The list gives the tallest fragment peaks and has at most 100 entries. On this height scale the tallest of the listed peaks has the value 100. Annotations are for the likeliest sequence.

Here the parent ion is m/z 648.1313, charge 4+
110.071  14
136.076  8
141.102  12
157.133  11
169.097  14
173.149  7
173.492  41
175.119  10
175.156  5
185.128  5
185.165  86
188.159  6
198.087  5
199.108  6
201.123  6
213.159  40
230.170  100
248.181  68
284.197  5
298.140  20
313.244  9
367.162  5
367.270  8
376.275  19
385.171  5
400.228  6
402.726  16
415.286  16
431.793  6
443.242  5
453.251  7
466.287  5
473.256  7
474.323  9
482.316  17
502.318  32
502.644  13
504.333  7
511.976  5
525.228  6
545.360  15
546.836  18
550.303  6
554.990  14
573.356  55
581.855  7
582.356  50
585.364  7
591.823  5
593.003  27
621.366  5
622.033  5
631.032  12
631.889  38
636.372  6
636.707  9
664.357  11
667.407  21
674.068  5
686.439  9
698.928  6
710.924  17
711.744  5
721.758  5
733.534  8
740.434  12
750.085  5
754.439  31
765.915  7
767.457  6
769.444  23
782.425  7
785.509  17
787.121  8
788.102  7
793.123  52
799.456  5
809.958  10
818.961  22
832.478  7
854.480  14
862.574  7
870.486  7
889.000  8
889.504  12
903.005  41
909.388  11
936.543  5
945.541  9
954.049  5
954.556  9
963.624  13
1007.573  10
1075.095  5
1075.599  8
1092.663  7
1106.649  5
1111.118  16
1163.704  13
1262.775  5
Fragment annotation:
  376.275 y1 +K[TMT6plex]
  733.534 y2 +K[TMT6plex]
  367.270 y2²⁺
  862.574 y3 +E
  431.793 y3²⁺
  963.624 y4 +T
  482.316 y4²⁺
  1092.663 y5 +E
  546.836 y5²⁺
  1163.704 y6 +A
  582.356 y6²⁺
  1262.775 y7 +V
  631.889 y7²⁺
  667.407 y8²⁺ +A
  710.924 y9²⁺ +S
  754.439 y10²⁺ +S
  818.961 y11²⁺ +E
  854.480 y12²⁺ +A
  903.005 y13²⁺ +P
  740.434 y15³⁺ +GK[TMT6plex]
  769.444 y16³⁺ +S
  793.123 y17³⁺ +A
  213.159 b2 +VL
  284.197 b3 +A
  785.509 b6 +SGK[TMT6plex]
  573.356 y6-H2O²⁺
  809.958 y11-H2O²⁺
  185.165 a2
  141.102 int(PA-CO)
  157.133 int(LA-CO)
  169.097 int(PA)
  185.128 int(LA)
  298.140 int(PAE)
  385.171 int(PAES)
  415.286 int(GK[TMT6plex])
  502.318 int(SGK[TMT6plex])
  230.170 tag ion
Rank 1: VLASGK[TMT6plex]PAESSAVAETEK[TMT6plex]K[TMT6plex]
Reliability: high, 99%
Modifications: a TMT 6/10/11-plex tag on K6, a TMT 6/10/11-plex tag on K18 and a TMT 6/10/11-plex tag on K19 | Molecular formula: C105[13C]12H200N25[15N]3O36 | Calculated monoisotopic mass: 2588.4994 Da | Mass error: -1.3 ppm | Share of listed intensity explained: 59% | Protein: NADH dehydrogenase [ubiquinone] 1 alpha subcomplex subunit 7 (NDUFA7, A0A8W4F7N8) | Protein positions: 75-93 | Protein's organism: Sus scrofa | Order not fixed by the main ion series: V1-L2, G5-K6

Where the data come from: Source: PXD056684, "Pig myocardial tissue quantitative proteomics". The sample was sourced from Sus scrofa domesticus. Digestion enzyme: trypsin. Fragment spectra were generated by HCD and measured on Orbitrap Fusion.